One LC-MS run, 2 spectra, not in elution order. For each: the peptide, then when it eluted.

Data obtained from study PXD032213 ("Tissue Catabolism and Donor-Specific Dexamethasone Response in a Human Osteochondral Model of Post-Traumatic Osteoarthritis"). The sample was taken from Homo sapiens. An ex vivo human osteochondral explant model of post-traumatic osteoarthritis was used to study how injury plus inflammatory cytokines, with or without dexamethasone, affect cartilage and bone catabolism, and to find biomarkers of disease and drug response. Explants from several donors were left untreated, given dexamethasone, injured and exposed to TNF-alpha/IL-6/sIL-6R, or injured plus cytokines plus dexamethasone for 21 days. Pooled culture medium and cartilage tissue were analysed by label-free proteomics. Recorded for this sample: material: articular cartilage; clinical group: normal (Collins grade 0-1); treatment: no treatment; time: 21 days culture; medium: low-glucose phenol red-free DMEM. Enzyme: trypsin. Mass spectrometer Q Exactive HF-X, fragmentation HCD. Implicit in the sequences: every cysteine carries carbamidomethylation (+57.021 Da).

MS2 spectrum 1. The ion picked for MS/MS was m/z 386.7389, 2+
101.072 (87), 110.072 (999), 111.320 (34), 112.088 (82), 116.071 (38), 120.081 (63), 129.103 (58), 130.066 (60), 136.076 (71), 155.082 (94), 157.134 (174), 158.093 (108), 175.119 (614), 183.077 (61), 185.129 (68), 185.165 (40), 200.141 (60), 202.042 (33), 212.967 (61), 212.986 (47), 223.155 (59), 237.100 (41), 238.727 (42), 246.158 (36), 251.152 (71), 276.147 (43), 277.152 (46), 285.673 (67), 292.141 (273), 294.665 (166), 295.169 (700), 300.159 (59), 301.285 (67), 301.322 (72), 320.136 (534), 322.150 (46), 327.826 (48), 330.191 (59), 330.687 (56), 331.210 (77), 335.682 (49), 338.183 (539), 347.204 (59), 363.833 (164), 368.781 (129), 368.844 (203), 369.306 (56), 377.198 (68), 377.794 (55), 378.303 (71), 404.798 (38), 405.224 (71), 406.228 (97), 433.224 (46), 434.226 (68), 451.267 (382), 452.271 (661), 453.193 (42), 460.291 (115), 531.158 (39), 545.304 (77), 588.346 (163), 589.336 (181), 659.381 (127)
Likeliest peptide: LAQLTAR
Certainty: 0.99
Annotated peaks:
imm(Q)	101.072
imm(R-NH3)	112.088
a2	157.134
y1-NH3	158.093
y1	175.119
b2	185.129
y2	246.158
y5-H2O^2	285.673
y6^2	330.191
y3	347.204
y4	460.291
y5	588.346
y6	659.381
Recorded at 17.6 min

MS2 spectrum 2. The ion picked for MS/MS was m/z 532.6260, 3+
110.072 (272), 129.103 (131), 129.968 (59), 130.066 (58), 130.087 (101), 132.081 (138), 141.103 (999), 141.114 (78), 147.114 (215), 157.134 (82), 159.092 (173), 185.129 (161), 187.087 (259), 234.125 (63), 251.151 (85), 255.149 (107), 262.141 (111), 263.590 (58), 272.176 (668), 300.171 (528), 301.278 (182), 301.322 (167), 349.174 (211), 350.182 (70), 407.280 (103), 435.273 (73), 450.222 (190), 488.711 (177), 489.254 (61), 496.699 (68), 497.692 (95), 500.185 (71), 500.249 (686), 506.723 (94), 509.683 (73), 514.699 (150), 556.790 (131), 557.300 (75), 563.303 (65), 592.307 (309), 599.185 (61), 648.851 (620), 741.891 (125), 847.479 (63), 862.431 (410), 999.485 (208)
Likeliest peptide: LWIALHGNQITSDK
Certainty: 0.99
Annotated peaks:
imm(H)	110.072
y1-H2O	129.103
y1-NH3	130.087
y1	147.114
int IA-CO	157.134
imm(W)	159.092
int IA	185.129
int LH	251.151
y2	262.141
a2	272.176
b2	300.171
y3	349.174
int IALH	435.273
y4	450.222
y9^2	500.249
y10^2	556.790
y5	563.303
y11^2	592.307
y12^2	648.851
y13^2	741.891
y8	862.431
y9	999.485
Recorded at 62.5 min